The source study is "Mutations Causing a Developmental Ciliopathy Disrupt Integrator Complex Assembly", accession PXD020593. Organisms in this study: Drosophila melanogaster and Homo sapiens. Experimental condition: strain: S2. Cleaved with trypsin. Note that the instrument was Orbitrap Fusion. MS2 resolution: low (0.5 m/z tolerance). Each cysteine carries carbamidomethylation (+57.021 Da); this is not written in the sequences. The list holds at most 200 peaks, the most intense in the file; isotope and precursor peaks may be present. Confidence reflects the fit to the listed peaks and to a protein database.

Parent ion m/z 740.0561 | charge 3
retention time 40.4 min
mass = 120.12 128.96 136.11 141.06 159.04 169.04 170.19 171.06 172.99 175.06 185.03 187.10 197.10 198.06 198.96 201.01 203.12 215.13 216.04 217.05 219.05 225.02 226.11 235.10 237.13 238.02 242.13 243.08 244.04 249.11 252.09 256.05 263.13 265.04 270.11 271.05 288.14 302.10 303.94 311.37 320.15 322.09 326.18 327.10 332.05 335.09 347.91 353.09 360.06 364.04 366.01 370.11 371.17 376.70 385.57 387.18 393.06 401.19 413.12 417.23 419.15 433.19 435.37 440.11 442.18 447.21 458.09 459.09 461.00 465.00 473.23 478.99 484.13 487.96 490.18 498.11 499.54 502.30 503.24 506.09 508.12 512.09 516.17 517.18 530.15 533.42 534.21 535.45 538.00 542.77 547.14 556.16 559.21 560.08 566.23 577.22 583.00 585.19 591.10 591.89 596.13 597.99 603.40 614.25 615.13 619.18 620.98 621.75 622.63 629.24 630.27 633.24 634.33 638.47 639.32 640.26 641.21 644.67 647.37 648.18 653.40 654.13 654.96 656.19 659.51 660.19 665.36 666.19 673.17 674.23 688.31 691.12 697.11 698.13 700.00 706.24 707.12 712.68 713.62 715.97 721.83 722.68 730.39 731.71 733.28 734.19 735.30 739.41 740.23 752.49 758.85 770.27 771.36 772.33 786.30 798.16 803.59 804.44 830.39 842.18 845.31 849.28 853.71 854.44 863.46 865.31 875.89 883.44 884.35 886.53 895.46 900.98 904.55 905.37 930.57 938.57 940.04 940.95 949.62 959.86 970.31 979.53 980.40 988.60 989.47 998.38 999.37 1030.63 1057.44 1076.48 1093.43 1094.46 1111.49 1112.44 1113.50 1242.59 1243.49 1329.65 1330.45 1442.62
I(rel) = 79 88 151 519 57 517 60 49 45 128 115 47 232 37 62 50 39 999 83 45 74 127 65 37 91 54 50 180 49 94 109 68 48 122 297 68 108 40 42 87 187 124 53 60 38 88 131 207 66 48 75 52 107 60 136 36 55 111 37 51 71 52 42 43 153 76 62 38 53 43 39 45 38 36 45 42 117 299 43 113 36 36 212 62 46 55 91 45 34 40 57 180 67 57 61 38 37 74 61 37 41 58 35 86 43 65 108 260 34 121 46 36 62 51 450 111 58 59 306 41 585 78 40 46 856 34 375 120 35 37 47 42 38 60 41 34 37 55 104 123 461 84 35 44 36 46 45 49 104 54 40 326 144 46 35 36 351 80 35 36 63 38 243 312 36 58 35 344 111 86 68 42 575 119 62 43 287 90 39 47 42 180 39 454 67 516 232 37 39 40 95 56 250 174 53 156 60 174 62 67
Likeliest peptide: ELPATTYLSMLDLMHTLLR
Estimated probability: 99%
Alternatives: n/a
Mods: none; Monoisotopic mass: 2217.1537 Da; Mass error: -3.3 ppm; Protein: Protein virilizer (vir, Q9W1R5); Species: Drosophila melanogaster; Observed mass: 2217.146 Da; Order taken from the database: E1-L2
Peak assignments: [(175.06, "y1"), (288.14, "y2"), (401.19, "y3"), (502.30, "y4"), (639.32, "y5"), (320.15, "y5 2+"), (770.27, "y6"), (883.44, "y7"), (442.18, "y7 2+"), (998.38, "y8"), (1111.49, "y9"), (556.16, "y9 2+"), (1242.59, "y10"), (621.75, "y10 2+"), (1329.65, "y11"), (665.36, "y11 2+"), (1442.62, "y12"), (721.83, "y12 2+"), (803.59, "y13 2+"), (854.44, "y14 2+"), (904.55, "y15 2+"), (940.04, "y16 2+"), (988.60, "y17 2+"), (243.08, "b2"), (512.09, "b5"), (270.11, "y2-H2O"), (979.53, "y17-H2O 2+"), (225.02, "b2-H2O"), (322.09, "b3-H2O"), (715.97, "b13-H2O 2+"), (215.13, "a2"), (659.51, "y17 3+ or b12-H2O 2+"), (136.11, "Imm-Y"), (503.24, "y4 isotope"), (640.26, "y5 isotope"), (771.36, "y6 isotope"), (884.35, "y7 isotope"), (999.37, "y8 isotope"), (1112.44, "y9 isotope"), (1243.49, "y10 isotope")]